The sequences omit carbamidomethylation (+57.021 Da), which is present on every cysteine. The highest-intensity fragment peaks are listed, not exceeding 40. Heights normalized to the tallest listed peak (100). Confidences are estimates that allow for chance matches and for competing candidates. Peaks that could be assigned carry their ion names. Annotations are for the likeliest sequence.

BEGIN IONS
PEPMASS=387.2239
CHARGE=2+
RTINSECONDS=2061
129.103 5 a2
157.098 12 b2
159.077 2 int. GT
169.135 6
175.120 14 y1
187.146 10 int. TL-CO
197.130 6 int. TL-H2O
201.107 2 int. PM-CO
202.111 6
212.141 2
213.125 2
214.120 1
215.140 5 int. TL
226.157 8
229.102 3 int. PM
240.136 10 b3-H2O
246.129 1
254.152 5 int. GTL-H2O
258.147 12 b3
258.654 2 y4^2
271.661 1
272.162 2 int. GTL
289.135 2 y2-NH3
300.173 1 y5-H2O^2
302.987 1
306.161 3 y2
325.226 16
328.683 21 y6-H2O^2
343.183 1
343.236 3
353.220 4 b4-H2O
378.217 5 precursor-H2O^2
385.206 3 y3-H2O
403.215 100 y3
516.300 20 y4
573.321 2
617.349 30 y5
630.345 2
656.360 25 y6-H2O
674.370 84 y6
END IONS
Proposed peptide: VGTLPMR
Certainty: near certain
Mods: none | Chemical formula: C33H60N10O9S | Calculated mass: 772.4265 Da | Explained intensity: 88% | Bond coverage: 6 of 6 | From protein: tRNA-dihydrouridine(20) synthase [NAD(P)+]-like (DUS2, Q9NX74) | Position in protein: 22-28 | Organism: Homo sapiens | Order taken from the database: none

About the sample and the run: The sample under study is from Homo sapiens. Digestion of the proteins employed trypsin. Fragmentation: HCD.